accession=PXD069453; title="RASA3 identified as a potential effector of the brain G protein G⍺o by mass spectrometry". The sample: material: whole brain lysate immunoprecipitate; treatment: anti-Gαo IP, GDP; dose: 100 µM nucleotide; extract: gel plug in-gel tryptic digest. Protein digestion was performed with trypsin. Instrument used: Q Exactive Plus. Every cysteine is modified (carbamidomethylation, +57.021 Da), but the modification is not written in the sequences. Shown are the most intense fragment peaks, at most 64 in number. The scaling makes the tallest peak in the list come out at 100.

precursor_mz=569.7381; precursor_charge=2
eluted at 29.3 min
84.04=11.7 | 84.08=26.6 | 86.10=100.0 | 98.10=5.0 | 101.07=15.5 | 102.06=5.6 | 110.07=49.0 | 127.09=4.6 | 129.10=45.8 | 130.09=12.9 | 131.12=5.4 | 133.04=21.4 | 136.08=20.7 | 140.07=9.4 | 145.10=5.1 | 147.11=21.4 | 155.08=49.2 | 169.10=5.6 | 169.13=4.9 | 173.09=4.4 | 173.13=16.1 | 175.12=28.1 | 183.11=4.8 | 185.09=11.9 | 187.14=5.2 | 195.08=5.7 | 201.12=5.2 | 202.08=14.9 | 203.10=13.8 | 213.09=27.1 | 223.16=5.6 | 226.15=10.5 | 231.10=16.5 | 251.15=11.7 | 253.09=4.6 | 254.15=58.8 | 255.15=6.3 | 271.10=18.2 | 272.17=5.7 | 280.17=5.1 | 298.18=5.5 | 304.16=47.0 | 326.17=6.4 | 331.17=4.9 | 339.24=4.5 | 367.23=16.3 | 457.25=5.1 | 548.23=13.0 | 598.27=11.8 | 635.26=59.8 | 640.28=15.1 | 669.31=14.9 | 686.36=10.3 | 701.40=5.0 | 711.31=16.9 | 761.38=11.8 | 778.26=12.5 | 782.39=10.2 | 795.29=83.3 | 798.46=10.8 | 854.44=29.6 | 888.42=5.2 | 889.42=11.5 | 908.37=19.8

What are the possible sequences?
1. ETICSQ[Deamidated]DER	strong, 95%

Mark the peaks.
* 175.12 = y1
* 304.16 = y2
* 548.23 = y4
* 635.26 = y5
* 795.29 = y6
* 908.37 = y7
* 231.10 = b2
* 778.26 = y6-17
* 213.09 = b2-18
* 326.17 = b3-18
* 102.06 = a1
* 203.10 = a2
* 84.04 = E-18 immonium
* 86.10 = L/I immonium
* 133.04 = C(cam) immonium

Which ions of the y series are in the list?
y1, y2, y4, y5, y6 and y7.

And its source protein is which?
Coronin-1C (Coro1c, Q9WUM4), residues 453 to 461.